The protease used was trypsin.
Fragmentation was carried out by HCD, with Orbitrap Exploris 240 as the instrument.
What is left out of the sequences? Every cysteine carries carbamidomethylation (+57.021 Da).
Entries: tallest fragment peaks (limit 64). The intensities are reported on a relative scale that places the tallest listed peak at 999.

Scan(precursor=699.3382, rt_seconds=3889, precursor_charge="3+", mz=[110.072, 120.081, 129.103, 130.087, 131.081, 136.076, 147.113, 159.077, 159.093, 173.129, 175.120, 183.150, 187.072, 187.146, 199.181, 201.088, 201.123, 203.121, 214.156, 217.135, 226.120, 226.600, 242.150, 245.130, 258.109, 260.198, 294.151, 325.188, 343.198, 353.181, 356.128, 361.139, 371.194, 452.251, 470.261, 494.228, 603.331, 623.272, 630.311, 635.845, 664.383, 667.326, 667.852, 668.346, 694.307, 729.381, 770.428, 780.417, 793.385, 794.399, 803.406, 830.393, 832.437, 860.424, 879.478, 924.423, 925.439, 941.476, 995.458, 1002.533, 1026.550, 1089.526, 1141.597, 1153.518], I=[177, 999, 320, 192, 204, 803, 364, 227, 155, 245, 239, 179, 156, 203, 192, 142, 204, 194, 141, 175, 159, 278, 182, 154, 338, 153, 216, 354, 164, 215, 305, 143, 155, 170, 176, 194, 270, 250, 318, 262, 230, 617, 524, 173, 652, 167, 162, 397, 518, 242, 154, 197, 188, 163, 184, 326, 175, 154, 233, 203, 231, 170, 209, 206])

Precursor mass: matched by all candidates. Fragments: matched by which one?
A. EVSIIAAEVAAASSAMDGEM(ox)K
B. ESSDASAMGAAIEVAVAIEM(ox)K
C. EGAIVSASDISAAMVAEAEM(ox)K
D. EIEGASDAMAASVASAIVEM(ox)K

C; EGAIVSASDISAAMVAEAEM(ox)K. Matches among the b and y ions: 2 for A, 2 for B, 14 for C and 2 for D.

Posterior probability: 99%
Fragment assignments: y1-18 = 129.103, y1-17 = 130.087, y1 = 147.113, a2 = 159.077, b2 = 187.072, internal GAI = 242.150, b3 = 258.109, y2 = 294.151, a4 = 343.198, b4-18 = 353.181, internal SASD = 361.139, b4 = 371.194, b5-18 = 452.251, b5 = 470.261, y4 = 494.228, y5 = 623.272, y6-64 = 630.311, y6 = 694.307, y7-64 = 729.381, y7 = 793.385, b9 = 830.393, y8-64 = 860.424, y8 = 924.423, y9 = 995.458, y11-64 = 1089.526, y11 = 1153.518